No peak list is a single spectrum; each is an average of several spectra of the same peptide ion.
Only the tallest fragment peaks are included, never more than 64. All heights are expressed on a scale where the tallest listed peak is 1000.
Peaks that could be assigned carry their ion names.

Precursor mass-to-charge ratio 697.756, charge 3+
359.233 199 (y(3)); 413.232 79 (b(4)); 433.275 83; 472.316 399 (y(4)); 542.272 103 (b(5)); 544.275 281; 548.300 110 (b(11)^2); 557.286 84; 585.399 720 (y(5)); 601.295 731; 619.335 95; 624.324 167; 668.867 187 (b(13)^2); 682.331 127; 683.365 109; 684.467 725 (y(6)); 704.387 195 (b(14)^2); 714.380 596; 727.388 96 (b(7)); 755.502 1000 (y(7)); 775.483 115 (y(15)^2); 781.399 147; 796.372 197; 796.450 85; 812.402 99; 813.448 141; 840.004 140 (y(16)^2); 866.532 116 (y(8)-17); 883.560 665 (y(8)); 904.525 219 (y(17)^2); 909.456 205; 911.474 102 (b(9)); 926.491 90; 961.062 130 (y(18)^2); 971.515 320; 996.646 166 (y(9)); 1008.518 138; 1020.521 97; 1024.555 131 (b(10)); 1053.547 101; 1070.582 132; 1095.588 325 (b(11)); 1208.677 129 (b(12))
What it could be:
- GLLEEGKPSLALQAVLLAIR (99%)
Molecular formula: C95H167N25O27 | Theoretical neutral mass: 2090.2463 Da | Intensity explained: 60% | Bonds covered: 14 of 19

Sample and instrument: The material is from Zea mays. For these spectra the fragmentation method was CID.